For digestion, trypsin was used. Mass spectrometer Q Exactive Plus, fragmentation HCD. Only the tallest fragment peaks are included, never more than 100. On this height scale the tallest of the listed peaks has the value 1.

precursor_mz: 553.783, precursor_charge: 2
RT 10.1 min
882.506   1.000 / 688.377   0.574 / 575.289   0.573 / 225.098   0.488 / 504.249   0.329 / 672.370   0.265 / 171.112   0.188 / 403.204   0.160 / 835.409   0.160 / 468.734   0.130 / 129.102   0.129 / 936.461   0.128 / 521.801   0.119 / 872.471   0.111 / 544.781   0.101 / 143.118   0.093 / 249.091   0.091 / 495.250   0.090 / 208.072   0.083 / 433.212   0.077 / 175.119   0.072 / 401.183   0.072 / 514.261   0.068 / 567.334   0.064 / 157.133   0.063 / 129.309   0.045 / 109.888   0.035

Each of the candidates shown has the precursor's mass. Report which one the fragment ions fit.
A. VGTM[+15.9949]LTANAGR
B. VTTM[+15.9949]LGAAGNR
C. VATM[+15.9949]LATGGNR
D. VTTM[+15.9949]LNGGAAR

C, i.e. VATM[+15.9949]LATGGNR.

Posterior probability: 99%
Interpreted peaks:
m/z 143.118: a2+
m/z 171.112: b2+
m/z 175.119: y1+
m/z 249.091: int TM[+15.9949]
m/z 401.183: b4-H2O+
m/z 403.204: y4+
m/z 433.212: int ATM[+15.9949]L
m/z 468.734: y9++
m/z 495.250: y10-H2O++
m/z 504.249: y5+
m/z 544.781: p-H2O++
m/z 575.289: y6+
m/z 688.377: y7+
m/z 835.409: y8+
m/z 936.461: y9+